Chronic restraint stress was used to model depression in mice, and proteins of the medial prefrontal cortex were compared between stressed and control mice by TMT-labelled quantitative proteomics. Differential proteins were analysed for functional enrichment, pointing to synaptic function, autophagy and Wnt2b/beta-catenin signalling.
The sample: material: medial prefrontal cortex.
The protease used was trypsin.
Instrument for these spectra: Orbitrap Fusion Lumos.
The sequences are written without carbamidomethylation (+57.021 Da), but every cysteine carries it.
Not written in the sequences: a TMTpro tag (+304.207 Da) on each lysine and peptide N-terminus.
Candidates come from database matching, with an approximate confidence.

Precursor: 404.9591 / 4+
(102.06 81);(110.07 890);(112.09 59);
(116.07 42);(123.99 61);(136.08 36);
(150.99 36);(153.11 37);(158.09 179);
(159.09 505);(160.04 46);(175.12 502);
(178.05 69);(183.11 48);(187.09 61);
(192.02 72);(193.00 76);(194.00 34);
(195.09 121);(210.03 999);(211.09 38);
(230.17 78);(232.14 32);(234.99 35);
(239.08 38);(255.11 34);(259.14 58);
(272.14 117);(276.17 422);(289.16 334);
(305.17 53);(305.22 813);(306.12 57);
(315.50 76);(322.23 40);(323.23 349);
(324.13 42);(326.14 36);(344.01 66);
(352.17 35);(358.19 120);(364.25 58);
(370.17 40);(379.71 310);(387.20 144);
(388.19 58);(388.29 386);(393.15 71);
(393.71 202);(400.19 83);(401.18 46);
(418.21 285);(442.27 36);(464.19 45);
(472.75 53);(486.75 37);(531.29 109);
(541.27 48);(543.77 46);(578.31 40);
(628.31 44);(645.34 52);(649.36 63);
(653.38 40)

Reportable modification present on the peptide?
No, nothing to report.

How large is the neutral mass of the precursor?
Computed: 1615.807 Da. Method: (m/z − 1.00728) × 4.

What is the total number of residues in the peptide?
Residue count: 11.

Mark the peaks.
* 175.12 = y1
* 289.16 = y2
* 418.21 = y3
* 531.29 = y4
* 645.34 = y5
* 442.27 = b1
* 358.19 = b4++
* 393.71 = b5++
* 486.75 = b6++
* 543.77 = b7++
* 158.09 = y1-NH3
* 272.14 = y2-NH3
* 400.19 = y3-H2O
* 628.31 = y5-NH3
* 102.06 = E immonium
* 110.07 = H immonium
* 112.09 = R-NH3 immonium
* 159.09 = W immonium
* 305.22 = tag ion

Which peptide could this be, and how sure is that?
HGESAWNLENR
Conf.: very high

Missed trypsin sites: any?
No site was missed.

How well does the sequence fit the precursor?
Theory gives m/z 404.9580; the error is then +2.8 ppm.

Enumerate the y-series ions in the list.
y1, y2, y3, y4 and y5.

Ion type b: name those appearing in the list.
b1, b4, b5, b6 and b7.